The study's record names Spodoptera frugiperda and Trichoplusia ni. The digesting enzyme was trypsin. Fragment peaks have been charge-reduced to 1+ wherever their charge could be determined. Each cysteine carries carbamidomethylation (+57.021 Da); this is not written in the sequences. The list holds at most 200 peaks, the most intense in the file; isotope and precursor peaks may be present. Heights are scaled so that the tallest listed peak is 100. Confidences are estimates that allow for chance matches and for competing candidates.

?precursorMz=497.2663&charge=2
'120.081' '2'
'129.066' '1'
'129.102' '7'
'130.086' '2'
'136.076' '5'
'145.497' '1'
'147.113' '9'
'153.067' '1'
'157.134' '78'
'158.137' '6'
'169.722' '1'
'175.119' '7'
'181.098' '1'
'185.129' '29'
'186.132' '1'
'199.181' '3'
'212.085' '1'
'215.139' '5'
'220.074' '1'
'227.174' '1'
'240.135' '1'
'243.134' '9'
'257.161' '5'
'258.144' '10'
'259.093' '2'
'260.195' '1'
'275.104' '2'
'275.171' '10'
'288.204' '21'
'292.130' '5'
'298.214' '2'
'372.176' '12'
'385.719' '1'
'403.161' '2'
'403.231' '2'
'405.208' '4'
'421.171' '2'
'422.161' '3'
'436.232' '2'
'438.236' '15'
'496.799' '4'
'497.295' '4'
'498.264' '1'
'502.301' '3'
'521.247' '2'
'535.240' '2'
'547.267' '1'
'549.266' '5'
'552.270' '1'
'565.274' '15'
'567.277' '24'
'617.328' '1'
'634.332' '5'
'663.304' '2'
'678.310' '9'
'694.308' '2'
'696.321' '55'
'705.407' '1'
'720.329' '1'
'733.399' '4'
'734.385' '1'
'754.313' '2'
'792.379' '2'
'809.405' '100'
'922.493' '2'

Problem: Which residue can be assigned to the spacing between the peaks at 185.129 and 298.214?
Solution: The gap is 113.085, which matches leucine or isoleucine (L/I), residue mass 113.084.

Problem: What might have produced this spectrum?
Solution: AIIEEYQK
Est. probability: 99%

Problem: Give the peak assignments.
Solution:
m/z 129.102: y1-18
m/z 130.086: y1-17
m/z 136.076: imm Y
m/z 147.113: y1
m/z 157.134: a2
m/z 158.137: a2 isotope
m/z 185.129: b2
m/z 186.132: b2 isotope
m/z 199.181: int II-28
m/z 215.139: int IE-28
m/z 227.174: int II
m/z 243.134: int IE
m/z 257.161: y2-18
m/z 258.144: y2-17
m/z 259.093: int EE
m/z 275.171: y2
m/z 292.130: int YQ
m/z 298.214: b3
m/z 372.176: int IEE
m/z 403.161: int EYQ-18
m/z 405.208: y6^2
m/z 421.171: int EYQ
m/z 438.236: y3
m/z 535.240: int IEEY
m/z 549.266: y4-18
m/z 567.277: y4
m/z 678.310: y5-18
m/z 696.321: y5
m/z 792.379: y6-17
m/z 809.405: y6
m/z 922.493: y7